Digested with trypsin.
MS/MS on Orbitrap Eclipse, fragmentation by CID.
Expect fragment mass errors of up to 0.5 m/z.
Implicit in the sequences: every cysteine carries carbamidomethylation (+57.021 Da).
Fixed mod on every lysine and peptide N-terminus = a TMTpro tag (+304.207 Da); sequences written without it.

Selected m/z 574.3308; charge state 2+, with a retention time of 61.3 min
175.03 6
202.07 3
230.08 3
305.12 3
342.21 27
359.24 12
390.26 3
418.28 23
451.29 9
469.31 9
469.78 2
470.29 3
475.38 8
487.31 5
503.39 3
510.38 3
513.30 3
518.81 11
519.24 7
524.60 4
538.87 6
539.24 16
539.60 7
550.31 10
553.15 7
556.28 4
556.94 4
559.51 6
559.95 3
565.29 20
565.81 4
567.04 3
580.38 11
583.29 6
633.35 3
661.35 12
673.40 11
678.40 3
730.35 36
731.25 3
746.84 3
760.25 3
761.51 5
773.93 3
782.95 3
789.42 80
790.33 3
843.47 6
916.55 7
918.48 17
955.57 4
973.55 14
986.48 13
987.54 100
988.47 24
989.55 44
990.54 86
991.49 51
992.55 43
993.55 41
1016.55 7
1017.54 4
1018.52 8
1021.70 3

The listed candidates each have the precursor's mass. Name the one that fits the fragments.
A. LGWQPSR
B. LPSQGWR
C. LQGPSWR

A, namely LGWQPSR. Number of matched b and y ions: 10 for A, 5 for B and 4 for C.

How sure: 99%
Peak identities: 789.42 b4 | 730.35 y6 | 342.21 y3-NH3 | 418.28 b1 | 565.29 precursor-H2O^2 | 973.55 b6 | 661.35 b3 | 359.24 y3 | 673.40 y5 | 469.31 y4-H2O | 475.38 b2 | 175.03 y1 | 487.31 y4 | 761.51 a4 | 955.57 b6-H2O | 390.26 a1 | 633.35 a3 | 790.33 b4 iso1 | 731.25 y6 iso1